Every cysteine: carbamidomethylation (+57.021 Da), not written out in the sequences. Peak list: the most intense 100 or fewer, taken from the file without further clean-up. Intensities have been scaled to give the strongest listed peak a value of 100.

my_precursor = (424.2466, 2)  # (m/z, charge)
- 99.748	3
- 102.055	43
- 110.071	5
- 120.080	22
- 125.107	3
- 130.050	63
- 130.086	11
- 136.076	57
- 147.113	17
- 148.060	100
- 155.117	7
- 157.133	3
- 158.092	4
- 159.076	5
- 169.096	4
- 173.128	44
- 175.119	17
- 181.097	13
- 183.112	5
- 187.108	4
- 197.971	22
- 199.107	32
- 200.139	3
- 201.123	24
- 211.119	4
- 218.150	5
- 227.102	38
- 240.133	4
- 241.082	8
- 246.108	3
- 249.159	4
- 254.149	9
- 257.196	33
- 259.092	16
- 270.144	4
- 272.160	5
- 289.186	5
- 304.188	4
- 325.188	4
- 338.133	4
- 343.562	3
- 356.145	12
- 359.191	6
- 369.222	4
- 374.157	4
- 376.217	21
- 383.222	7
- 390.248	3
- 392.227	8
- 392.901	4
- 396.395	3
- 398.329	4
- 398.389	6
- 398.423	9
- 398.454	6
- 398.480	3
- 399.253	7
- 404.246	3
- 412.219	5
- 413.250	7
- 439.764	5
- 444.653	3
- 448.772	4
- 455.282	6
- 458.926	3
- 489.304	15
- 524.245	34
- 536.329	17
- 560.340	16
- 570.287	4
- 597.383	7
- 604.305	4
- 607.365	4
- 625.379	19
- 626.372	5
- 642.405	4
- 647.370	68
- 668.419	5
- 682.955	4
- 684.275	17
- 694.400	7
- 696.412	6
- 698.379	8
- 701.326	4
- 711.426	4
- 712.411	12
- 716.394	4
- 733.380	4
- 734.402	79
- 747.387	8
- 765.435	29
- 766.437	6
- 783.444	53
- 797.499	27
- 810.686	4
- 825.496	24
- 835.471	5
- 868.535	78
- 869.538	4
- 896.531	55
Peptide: LSSALSAAK 0.99
Chemical formula: C36H66N10O13 | Precursor mass error: -2.9 ppm | Explained intensity: 23% | Bond coverage: 8 of 8 | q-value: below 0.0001 | Observed mass: 846.479 Da
Marked peaks: 130.09 y1-NH3, 147.11 y1, 173.13 a2, 183.11 b2-H2O, 200.14 y2-H2O, 201.12 b2, 218.15 y2, 246.11 internal SSA, 270.14 b3-H2O, 272.16 y3-NH3, 289.19 y3, 359.19 b4, 376.22 y4, 489.30 y5, 560.34 y6, 647.37 y7, 716.39 y8-H2O, 734.40 y8

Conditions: Sampled organism(s): Schistosoma mansoni. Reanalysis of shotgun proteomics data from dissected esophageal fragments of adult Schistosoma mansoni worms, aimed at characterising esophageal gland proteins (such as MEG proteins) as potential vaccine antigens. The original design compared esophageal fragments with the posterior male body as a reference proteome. Recorded for this sample: material: esophageal fragment of adult worm; time: adult, 45 days after mouse infection. The sample was digested using trypsin. Acquisition instrument: Q Exactive HF.